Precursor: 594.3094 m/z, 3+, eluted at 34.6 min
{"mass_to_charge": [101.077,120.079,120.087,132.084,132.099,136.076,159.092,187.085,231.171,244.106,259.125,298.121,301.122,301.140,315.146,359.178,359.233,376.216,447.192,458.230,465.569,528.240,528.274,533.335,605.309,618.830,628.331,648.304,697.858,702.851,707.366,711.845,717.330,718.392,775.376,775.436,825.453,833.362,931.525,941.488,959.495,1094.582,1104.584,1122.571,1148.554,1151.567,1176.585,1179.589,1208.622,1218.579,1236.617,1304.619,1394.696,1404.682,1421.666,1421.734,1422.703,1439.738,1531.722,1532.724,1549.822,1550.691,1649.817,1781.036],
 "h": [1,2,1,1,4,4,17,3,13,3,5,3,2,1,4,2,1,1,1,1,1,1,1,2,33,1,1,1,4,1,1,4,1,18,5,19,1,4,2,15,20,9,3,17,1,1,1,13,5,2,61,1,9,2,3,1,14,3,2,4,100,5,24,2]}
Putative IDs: {"FVRSDLGPSYGGWQVL": "99%"}
Theoretical neutral mass: 1779.8944 Da | Precursor mass error: +6.7 ppm | Explained intensity: 65% | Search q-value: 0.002 | Protein: Protein-glutamine gamma-glutamyltransferase E (TGM3, Q08188) | Protein positions: 338-353 | Observed mass: 1779.906 Da | Stretches of unproven order: F1-D5, P8-S9
Peak annotations: 120.079 is Imm-F, 132.099 is y1, 136.076 is Imm-Y, 159.092 is Imm-W, 231.171 is y2, 244.106 is GW internal, 315.146 is WQ internal, 359.233 is y3, 528.274 is y4-NH3, 605.309 is b5, 702.851 is b13-H2O²⁺, 711.845 is b13²⁺, 718.392 is b6, 775.436 is b7, 941.488 is b9-H2O, 959.495 is b9, 1094.582 is a10, 1104.584 is b10-H2O, 1122.571 is b10, 1176.585 is y11, 1179.589 is b11, 1208.622 is a12, 1218.579 is b12-H2O, 1236.617 is b12, 1394.696 is a13, 1404.682 is b13-H2O, 1422.703 is b13, 1532.724 is b14-H2O, 1649.817 is b15

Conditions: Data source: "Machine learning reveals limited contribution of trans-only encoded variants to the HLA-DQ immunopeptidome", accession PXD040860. The sample originates from Homo sapiens. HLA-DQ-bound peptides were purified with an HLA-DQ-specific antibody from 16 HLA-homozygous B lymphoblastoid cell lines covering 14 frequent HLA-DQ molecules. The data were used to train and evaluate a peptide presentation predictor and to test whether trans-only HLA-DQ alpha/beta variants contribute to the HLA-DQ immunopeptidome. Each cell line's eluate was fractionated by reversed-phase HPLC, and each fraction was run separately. There was no protease digestion in this experiment. Acquisition instrument: TripleTOF 5600.